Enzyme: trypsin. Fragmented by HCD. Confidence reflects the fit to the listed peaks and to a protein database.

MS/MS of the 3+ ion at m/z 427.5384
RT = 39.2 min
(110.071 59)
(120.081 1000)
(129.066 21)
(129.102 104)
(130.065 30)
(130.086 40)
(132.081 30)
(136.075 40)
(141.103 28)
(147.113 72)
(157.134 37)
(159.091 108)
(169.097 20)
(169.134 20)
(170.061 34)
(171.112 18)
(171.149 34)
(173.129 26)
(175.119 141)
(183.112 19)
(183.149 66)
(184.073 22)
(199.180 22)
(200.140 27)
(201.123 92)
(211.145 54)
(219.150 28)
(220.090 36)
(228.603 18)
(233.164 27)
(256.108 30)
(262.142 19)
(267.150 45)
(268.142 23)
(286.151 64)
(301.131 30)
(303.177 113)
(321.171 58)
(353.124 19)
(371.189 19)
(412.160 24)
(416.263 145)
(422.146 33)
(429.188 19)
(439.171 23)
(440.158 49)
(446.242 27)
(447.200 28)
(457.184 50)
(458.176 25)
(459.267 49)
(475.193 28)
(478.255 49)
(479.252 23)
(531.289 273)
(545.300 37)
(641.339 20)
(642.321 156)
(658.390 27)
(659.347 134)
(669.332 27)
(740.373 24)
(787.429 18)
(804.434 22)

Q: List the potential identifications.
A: WGGSSFQDIQR (prob. 99%)

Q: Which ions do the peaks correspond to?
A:
- immonium F, 120.081
- y4, 531.289
- y5-NH3, 642.321
- y3, 416.263
- y1, 175.119
- y5, 659.347
- y2, 303.177
- immonium W, 159.091
- y2-NH3, 286.151
- y5-H2O(2+), 321.171
- b5-H2O, 457.184
- b3, 301.131
- b5, 475.193
- a5, 447.200
- y5-H2O, 641.339

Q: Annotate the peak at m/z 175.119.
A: The peak at m/z 175.119 is assigned to y1, which represents the last residue (R), charge 1+.

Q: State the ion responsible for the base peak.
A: The ion immonium F accounts for m/z 120.081: the immonium ion of phenylalanine.

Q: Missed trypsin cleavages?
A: No site was missed.